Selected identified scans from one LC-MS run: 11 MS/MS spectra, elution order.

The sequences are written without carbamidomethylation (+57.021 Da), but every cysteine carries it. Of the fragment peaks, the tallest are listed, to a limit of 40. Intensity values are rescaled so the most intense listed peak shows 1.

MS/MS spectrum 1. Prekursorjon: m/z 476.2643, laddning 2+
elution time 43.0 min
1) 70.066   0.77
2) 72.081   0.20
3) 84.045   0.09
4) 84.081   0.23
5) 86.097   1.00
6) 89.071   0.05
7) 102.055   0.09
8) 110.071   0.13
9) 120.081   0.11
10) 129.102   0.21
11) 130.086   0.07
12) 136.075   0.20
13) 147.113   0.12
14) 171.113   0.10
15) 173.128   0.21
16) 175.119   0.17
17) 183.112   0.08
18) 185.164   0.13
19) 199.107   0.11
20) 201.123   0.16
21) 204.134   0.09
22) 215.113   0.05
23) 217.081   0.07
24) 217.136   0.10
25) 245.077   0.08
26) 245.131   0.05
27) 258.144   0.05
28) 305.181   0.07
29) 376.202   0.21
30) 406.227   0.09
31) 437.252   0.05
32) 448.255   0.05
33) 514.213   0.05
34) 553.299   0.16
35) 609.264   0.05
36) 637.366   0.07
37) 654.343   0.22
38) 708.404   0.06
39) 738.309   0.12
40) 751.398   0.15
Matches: {"ISPTFTTGK": "90%"}
Precursor error: +7.1 ppm
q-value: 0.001
Measured neutral mass: 950.514 Da
Residues the ladder does not order: I1-S2
Fragment assignments: imm. P at 70.066; imm. K-NH3 at 84.081; imm. L/I at 86.097; imm. F at 120.081; y1-H2O at 129.102; y1-NH3 at 130.086; y1 at 147.113; internal PT-CO at 171.113; a2 at 173.128; b2-H2O at 183.112; internal PT at 199.107; b2 at 201.123; y2 at 204.134; y3 at 305.181; y7²⁺ at 376.202; y4 at 406.227; y5 at 553.299; y6 at 654.343; y7 at 751.398

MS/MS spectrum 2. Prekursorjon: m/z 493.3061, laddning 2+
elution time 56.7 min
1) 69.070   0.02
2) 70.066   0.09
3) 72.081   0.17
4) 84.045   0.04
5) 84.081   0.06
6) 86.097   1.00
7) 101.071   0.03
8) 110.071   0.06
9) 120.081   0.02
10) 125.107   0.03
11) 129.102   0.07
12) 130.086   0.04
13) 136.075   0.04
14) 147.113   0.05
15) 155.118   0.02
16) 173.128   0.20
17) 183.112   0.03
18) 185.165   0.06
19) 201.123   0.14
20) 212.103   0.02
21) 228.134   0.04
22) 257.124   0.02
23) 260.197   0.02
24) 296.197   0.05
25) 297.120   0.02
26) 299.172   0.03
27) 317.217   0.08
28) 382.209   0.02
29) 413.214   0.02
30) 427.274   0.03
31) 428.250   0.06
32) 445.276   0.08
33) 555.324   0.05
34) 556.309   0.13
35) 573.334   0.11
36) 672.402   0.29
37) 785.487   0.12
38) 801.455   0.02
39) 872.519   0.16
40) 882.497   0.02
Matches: {"LSIVQQGLK": "99%"}
Precursor error: +0.9 ppm
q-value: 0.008
Measured neutral mass: 984.598 Da
Residues the ladder does not order: none
Fragment assignments: imm. V at 72.081; imm. Q-NH3 at 84.045; imm. K-NH3 at 84.081; imm. L/I at 86.097; imm. Q at 101.071; y1-H2O at 129.102; y1-NH3 at 130.086; y1 at 147.113; a2 at 173.128; b2-H2O at 183.112; b2 at 201.123; internal VQ at 228.134; internal QQ at 257.124; y2 at 260.197; b3-H2O at 296.197; internal QGL at 299.172; y3 at 317.217; internal VQQG at 413.214; y4-NH3 at 428.250; y4 at 445.276; y5-NH3 at 556.309; y5 at 573.334; y6 at 672.402; y7 at 785.487; y8 at 872.519

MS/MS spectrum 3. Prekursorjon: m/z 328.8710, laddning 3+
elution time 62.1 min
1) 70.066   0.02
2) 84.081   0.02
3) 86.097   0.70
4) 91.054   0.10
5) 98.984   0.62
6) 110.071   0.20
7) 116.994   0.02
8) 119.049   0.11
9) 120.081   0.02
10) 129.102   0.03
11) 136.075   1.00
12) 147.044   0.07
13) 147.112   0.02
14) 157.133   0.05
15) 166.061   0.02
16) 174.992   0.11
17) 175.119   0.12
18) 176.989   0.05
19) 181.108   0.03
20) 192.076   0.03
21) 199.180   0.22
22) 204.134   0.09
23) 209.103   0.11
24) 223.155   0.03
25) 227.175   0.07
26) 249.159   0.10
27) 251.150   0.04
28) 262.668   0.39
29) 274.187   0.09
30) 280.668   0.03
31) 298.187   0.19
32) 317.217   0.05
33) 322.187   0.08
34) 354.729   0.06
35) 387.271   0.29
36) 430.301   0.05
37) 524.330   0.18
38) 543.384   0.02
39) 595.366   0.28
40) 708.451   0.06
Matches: {"YLLAHLVR": "99%"}
Precursor error: -0.5 ppm
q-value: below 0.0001
Source protein: Beta-chimaerin (MEDL_15846, A0A8S3R277)
Protein's organism: Mytilus edulis
Measured neutral mass: 983.591 Da
Residues the ladder does not order: Y1-L2
Fragment assignments: imm. L/I at 86.097; imm. H at 110.071; imm. Y at 136.075; y1 at 175.119; internal AH-CO at 181.108; internal LL-CO at 199.180; internal AH at 209.103; internal HL-CO at 223.155; internal LL at 227.175; a2 at 249.159; internal HL at 251.150; y4²⁺ at 262.668; y2 at 274.187; y5²⁺ at 298.187; internal LAH at 322.187; y6²⁺ at 354.729; y3 at 387.271; y4 at 524.330; y5 at 595.366; y6 at 708.451

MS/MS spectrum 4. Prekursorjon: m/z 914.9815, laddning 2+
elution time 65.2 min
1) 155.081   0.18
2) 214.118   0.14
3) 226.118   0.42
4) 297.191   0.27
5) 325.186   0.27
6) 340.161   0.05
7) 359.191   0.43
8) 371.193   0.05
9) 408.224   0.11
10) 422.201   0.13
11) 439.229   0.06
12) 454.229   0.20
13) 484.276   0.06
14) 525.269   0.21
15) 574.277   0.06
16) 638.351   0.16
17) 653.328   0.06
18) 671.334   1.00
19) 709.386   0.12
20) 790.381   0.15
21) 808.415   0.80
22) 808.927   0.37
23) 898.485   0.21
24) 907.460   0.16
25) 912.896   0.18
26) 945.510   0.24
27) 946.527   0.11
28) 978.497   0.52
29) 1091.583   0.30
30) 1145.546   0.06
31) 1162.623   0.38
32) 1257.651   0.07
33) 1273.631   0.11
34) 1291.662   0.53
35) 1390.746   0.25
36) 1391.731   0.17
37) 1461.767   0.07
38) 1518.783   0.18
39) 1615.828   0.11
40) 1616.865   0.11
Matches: {"VNPGAVEAIAVHPTNPDK": "99%"}
Precursor error: +0.3 ppm
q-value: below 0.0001
Measured neutral mass: 1827.948 Da
Residues the ladder does not order: V1-N2, V11-H12, T14-N15, P16-K18
Fragment assignments: internal PG at 155.081; b2 at 214.118; internal PGA at 226.118; internal PGAV at 325.186; internal NPGA at 340.161; y3 at 359.191; internal AVEA at 371.193; b5-NH3 at 422.201; b5 at 439.229; internal PGAVE at 454.229; internal PGAVEA at 525.269; y5 at 574.277; y6-H2O at 653.328; y6 at 671.334; y7-H2O at 790.381; y8 at 907.460; y9 at 978.497; y10 at 1091.583; y11 at 1162.623; y12 at 1291.662; y14 at 1461.767; y15 at 1518.783; y16 at 1615.828

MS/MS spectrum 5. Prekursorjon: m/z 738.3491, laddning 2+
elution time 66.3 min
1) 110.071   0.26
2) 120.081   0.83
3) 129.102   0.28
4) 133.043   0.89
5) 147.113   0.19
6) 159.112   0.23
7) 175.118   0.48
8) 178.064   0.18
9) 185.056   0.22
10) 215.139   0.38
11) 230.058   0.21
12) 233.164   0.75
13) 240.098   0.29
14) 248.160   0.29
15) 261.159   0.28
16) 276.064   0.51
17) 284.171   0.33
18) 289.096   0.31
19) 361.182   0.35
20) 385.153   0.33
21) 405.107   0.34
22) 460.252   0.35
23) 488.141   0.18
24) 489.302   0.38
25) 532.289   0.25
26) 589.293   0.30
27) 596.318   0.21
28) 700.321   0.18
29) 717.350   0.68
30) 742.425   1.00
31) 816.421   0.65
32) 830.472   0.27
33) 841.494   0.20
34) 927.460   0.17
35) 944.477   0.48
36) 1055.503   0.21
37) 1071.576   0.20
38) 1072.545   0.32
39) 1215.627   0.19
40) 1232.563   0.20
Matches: {"CDETEVPITFHK": "95%"}
Precursor error: +5.0 ppm
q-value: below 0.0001
Source protein: CYP3A (MEDL_13634, A0A8S3QVL4)
Protein's organism: Mytilus edulis
Measured neutral mass: 1474.684 Da
Residues the ladder does not order: C1-D2, T4-E5, P7-I8, T9-F10
Fragment assignments: imm. H at 110.071; imm. F at 120.081; y1-H2O at 129.102; a1 at 133.043; y1 at 147.113; b2 at 276.064; y2 at 284.171; b3 at 405.107; b4-H2O at 488.141; y4 at 532.289; internal PITFH at 596.318; y6 at 742.425; y7 at 841.494; y9 at 1071.576
Probable co-eluting peptide: ELCQQVQEVADR [z=2] - y1 at 175.118; y3 at 361.182; y4 at 460.252; y5 at 589.293; y6 at 717.350; y7 at 816.421; y8 at 944.477; y10 at 1232.563

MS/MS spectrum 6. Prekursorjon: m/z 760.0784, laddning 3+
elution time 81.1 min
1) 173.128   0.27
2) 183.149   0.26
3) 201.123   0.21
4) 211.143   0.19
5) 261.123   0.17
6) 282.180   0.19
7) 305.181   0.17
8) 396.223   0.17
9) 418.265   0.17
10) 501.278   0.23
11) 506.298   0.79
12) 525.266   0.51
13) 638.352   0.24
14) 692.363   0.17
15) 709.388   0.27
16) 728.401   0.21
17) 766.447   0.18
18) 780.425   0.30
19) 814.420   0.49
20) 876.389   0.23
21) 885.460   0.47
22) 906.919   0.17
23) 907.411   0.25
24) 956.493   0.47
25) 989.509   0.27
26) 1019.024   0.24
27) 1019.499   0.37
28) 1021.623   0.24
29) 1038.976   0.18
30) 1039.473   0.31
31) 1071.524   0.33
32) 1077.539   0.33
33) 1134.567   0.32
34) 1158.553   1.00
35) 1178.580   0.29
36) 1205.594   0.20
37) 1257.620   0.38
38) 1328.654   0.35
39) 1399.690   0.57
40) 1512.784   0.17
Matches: {"IKPLANEIAAVSDAAGNHPYVK": "99%"}
Precursor error: +0.7 ppm
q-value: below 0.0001
Source protein: MICOS complex subunit MIC60 (MEDL_49631, A0A8S3TUH2)
Protein's organism: Mytilus edulis
Measured neutral mass: 2277.213 Da
Residues the ladder does not order: I1-K2, P3-E7, G16-H18, P19-K22
Fragment assignments: internal PL-CO at 183.149; internal PL at 211.143; internal PY at 261.123; internal PLA at 282.180; internal PLAN at 396.223; y4 at 506.298; internal PLANE at 525.266; internal PLANEI at 638.352; b7 at 766.447; y7 at 814.420; y8 at 885.460; y9 at 956.493; y20²⁺ at 1019.024; y10 at 1071.524; y11 at 1158.553; y12 at 1257.620; y13 at 1328.654; y14 at 1399.690; y15 at 1512.784

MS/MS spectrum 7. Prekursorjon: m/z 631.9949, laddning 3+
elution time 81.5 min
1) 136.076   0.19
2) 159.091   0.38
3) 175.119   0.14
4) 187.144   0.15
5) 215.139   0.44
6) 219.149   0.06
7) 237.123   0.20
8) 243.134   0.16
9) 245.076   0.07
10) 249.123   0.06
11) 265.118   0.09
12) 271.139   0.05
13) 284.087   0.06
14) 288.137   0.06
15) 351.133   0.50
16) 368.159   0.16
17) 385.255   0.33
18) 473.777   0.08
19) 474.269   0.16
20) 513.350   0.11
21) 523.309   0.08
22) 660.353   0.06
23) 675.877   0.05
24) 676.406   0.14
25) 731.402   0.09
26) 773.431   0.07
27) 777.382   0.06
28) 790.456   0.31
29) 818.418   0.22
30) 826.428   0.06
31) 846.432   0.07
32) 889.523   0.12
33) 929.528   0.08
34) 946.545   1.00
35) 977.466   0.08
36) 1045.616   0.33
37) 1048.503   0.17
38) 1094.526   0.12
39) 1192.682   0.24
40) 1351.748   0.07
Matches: {"LEGDEGTFVGVNYKPIR": "99%"}
Precursor error: -0.2 ppm
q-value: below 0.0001
Source protein: Uncharacterized protein (MEDL_24036, A0A8S3RNQ2)
Protein's organism: Mytilus edulis
Measured neutral mass: 1892.963 Da
Residues the ladder does not order: L1-E2, G3-E5, G6-T7, N12-Y13, P15-I16
Fragment assignments: imm. Y at 136.076; y1 at 175.119; a2 at 215.139; b2 at 243.134; internal DE at 245.076; internal TF at 249.123; internal GVN at 271.139; y3 at 385.255; y8²⁺ at 473.777; y4 at 513.350; y9²⁺ at 523.309; y12²⁺ at 675.877; y13-H2O²⁺ at 731.402; y6-NH3 at 773.431; y6 at 790.456; y15²⁺ at 826.428; y7 at 889.523; y8-NH3 at 929.528; y8 at 946.545; y9 at 1045.616; y10 at 1192.682

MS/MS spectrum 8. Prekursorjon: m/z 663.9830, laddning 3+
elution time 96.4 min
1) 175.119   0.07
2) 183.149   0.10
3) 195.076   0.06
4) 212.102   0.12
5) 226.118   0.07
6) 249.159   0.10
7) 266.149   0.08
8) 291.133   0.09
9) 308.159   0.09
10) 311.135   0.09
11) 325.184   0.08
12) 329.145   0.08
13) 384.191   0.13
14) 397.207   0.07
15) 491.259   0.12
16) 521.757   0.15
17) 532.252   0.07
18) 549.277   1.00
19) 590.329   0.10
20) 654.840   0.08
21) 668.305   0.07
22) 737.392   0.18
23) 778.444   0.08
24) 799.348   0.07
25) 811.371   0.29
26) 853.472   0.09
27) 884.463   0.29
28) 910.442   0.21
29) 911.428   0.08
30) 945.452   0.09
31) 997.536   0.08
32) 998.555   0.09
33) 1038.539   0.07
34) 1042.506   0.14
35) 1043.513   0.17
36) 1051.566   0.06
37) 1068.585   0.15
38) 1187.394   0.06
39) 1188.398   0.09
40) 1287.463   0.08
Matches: {"NPIYYDADKVFDPNYR": "90%"}
Precursor error: +0.2 ppm
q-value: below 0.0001
Measured neutral mass: 1988.927 Da
Residues the ladder does not order: N1-P2, Y4-D8, F11-D12, P13-Y15
Fragment assignments: y1 at 175.119; b2-NH3 at 195.076; b2 at 212.102; b3-NH3 at 308.159; b3 at 325.184; y4-NH3 at 532.252; y4 at 549.277; y6 at 811.371; y7 at 910.442; y8 at 1038.539
Probable co-eluting peptide: QEAIFFVAGTSR [z=2] - b3 at 329.145; y5 at 491.259; y6 at 590.329; y7 at 737.392; y8 at 884.463; y10 at 1068.585

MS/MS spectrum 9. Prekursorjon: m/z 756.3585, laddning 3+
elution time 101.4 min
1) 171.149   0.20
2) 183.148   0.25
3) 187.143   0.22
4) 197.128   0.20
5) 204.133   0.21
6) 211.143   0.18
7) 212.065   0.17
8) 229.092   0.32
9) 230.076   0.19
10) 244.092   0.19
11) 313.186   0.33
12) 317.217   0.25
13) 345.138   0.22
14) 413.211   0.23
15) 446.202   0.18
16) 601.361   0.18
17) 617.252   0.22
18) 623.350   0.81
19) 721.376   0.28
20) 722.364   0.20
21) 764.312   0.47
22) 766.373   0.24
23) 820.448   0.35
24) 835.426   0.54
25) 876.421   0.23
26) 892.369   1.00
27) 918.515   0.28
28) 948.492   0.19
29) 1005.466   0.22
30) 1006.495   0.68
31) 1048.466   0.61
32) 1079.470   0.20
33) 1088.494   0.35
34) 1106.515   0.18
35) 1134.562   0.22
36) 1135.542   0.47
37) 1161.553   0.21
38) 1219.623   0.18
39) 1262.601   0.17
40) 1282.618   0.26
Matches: {"ERDESFQITLGDCDGGAVLGK": "99%"}
Precursor error: +0.0 ppm
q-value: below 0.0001
Source protein: SLC8A (MEDL_51639, A0A8S3U1S0)
Protein's organism: Mytilus edulis
Measured neutral mass: 2266.054 Da
Residues the ladder does not order: E1-S5, G11-D12, C13-D14, G15-V18, G20-K21
Fragment assignments: y2 at 204.133; internal DGG at 230.076; y3 at 317.217; y7 at 601.361; b5 at 617.252; b6 at 764.312; y9 at 876.421; b7 at 892.369; b8 at 1005.466; y11 at 1048.466; b9-H2O at 1088.494; b9 at 1106.515; y12 at 1161.553; y13 at 1262.601

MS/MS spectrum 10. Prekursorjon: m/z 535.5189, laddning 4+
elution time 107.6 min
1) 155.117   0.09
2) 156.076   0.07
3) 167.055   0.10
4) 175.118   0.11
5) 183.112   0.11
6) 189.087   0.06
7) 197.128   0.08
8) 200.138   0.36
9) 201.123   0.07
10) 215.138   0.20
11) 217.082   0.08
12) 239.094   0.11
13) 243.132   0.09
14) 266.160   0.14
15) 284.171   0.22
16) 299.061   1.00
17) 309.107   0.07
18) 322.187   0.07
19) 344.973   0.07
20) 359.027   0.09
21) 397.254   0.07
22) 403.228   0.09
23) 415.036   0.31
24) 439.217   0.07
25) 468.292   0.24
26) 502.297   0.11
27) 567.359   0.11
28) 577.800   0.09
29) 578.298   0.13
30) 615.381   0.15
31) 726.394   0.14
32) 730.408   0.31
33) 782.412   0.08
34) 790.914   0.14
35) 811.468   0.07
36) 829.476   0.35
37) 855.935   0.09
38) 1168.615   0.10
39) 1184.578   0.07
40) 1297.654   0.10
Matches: {"NLDSEEDEIREELVALHK": "90%"}
Precursor error: -1.2 ppm
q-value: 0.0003
Source protein: Thioredoxin domain-containing protein (MEDL_39395, A0A8S3T5W7)
Protein's organism: Mytilus edulis
Measured neutral mass: 2138.046 Da
Residues the ladder does not order: N1-E5, D7-L13, H17-K18
Fragment assignments: a2 at 200.138; y2-H2O at 266.160; y2 at 284.171; internal ALH at 322.187; y3 at 397.254; y4 at 468.292; y5 at 567.359; y12²⁺ at 726.394; y13²⁺ at 790.914
Probable co-eluting peptide: EIVDLVLDR [z=2] - y1 at 175.118; b2 at 243.132; y3 at 403.228; y4 at 502.297; y5 at 615.381; y6 at 730.408; y7 at 829.476

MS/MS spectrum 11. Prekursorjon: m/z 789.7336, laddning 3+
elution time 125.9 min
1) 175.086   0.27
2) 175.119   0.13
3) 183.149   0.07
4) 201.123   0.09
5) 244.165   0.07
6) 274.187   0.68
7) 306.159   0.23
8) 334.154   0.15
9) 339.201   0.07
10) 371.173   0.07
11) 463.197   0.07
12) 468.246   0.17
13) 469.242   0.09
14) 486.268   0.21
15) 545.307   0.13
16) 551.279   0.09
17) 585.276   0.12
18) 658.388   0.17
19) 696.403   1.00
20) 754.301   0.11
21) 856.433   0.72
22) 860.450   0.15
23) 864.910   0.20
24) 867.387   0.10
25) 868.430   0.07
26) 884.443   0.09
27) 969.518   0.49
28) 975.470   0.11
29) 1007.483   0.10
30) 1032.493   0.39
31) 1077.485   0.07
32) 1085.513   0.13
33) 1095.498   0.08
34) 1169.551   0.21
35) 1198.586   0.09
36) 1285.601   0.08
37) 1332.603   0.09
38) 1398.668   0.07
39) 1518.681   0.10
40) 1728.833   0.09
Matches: {"EAPGLAETVTDSNILCPLPDVR": "90%"}
Precursor error: +0.1 ppm
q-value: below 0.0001
Source protein: VWFA domain-containing protein (MEDL_41568, A0A8S3T3Z8)
Protein's organism: Mytilus edulis
Measured neutral mass: 2366.179 Da
Residues the ladder does not order: E1-L5, A6-V9, T10-N13, P17-L18, P19-D20
Fragment assignments: y1 at 175.119; internal TV at 201.123; y2 at 274.187; internal APGL at 339.201; internal LCP at 371.173; b5 at 468.246; y4-NH3 at 469.242; y4 at 486.268; y6 at 696.403; y7 at 856.433; b9 at 868.430; y8 at 969.518; b13 at 1285.601; b14 at 1398.668

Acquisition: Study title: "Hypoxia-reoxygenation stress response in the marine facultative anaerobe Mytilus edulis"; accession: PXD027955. The sample was taken from Mytilus edulis. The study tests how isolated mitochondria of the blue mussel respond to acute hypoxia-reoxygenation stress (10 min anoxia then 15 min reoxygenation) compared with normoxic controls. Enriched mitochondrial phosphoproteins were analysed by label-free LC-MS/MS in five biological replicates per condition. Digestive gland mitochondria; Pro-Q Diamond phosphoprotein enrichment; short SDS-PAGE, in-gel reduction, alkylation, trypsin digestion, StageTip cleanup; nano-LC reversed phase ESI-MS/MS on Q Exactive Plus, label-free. The digest was prepared with trypsin.